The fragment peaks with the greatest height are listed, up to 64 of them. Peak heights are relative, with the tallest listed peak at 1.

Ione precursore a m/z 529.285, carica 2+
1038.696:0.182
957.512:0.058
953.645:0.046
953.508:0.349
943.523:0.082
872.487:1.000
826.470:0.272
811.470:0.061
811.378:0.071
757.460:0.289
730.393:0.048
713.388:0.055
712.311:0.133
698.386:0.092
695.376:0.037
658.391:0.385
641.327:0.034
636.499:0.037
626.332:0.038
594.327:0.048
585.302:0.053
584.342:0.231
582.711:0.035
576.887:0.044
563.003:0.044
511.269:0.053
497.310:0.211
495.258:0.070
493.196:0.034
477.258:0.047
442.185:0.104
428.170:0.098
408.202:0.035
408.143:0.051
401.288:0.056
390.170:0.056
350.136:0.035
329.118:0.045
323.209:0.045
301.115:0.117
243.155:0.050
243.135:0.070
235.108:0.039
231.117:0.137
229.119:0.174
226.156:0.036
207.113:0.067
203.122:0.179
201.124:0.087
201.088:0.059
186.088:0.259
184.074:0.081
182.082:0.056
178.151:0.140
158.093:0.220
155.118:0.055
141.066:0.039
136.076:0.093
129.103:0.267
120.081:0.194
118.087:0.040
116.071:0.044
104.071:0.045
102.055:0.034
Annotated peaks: y3 +RLL 401.288, y5 +QE 658.391, y6 +V 757.460, y7 +D 872.487, y8 +A 943.523, b2 +NA 186.088, b3 +D 301.115, a2 158.093, imm. E 102.055
Shortlist: {"NADVQERLL": "90%", "NADVEARIGI": "5%"}
Another sequence also explains some of the peaks.
Chemical formula: C44H76N14O16; Explained intensity: 34%; Bonds covered: 5 of 8; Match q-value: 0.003; Precursor neutral mass: 1056.555 Da

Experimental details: Sample origin: Homo sapiens. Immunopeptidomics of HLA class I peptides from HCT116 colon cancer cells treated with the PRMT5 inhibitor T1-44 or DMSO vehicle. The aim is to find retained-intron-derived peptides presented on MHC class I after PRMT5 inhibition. Experimental condition: strain: HCT116; material: colon cancer cells. No protease was used to prepare these peptides. Measured on Orbitrap Fusion Lumos.